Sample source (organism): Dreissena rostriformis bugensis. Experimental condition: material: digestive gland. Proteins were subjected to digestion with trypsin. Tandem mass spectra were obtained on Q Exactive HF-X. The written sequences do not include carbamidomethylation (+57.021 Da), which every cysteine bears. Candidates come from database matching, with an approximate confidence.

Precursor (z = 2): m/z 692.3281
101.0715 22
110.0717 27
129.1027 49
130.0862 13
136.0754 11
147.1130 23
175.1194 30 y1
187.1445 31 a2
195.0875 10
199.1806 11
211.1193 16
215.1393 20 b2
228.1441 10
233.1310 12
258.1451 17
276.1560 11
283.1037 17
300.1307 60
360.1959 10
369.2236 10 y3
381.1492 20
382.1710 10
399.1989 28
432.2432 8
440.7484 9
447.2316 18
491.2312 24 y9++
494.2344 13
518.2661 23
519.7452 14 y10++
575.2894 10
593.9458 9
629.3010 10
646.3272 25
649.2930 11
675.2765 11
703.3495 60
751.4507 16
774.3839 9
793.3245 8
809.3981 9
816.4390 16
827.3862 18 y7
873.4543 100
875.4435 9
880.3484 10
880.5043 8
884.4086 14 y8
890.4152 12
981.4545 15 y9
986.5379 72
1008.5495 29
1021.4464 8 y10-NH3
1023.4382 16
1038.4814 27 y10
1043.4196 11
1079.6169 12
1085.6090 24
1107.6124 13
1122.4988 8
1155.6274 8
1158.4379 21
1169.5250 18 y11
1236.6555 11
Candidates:
- TLMGPGPSNCPPR (confident)
Modifications: only the fixed ones | Chemical formula: C57H94N18O18S2 | Mass error: -1.3 ppm | From protein: Alanine--glyoxylate aminotransferase (DPMN_128970, A0A9D4H855) | Precursor neutral mass: 1382.642 Da
Looks chimeric with: NGQVIGIGAGQQSR (2+), giving 300.1307: b3, 399.1989: b4, 518.2661: y4, 575.2894: y5, 646.3272: y6, 703.3495: y7, 816.4390: y8, 873.4543: y9, 986.5379: y10, 1085.6090: y11